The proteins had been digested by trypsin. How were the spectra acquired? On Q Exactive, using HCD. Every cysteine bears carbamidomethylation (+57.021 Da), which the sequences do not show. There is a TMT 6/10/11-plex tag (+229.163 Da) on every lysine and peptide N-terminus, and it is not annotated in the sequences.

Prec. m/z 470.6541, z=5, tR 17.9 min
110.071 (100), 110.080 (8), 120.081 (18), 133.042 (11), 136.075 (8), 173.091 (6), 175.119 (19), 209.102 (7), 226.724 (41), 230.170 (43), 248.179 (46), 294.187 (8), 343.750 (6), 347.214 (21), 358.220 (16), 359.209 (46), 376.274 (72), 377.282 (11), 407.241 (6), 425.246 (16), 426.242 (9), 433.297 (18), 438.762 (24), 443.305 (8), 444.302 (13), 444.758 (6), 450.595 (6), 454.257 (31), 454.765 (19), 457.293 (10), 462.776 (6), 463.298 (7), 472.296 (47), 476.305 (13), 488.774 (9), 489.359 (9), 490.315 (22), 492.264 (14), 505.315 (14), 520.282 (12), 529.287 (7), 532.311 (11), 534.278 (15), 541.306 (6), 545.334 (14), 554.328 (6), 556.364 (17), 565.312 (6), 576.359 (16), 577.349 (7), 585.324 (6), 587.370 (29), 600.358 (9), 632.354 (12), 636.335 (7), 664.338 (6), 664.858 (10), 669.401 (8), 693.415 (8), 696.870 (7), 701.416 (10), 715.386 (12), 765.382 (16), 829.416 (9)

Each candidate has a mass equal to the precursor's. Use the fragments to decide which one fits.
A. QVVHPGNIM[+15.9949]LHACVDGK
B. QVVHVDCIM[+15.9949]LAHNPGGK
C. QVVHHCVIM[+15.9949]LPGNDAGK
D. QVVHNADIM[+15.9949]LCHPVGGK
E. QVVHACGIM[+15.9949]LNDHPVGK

Option B: QVVHVDCIM[+15.9949]LAHNPGGK. Per candidate, the matched b and y ions number 7 for A, 15 for B, 7 for C, 9 for D and 8 for E.

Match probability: 99%
Fragment matches:
- y1, 376.274
- y2, 433.297
- y3, 490.315
- y4, 587.370
- y4++, 294.187
- y5, 701.416
- y9++, 585.324
- b1, 358.220
- b2, 457.293
- b3, 556.364
- b4, 693.415
- b4++, 347.214
- b6++, 454.257
- b7++, 534.278
- b9++, 664.338
- immonium H, 110.071
- immonium C(cam), 133.042
- cleaved tag, 230.170
- y1 isotope, 377.282
- b6++ isotope, 454.765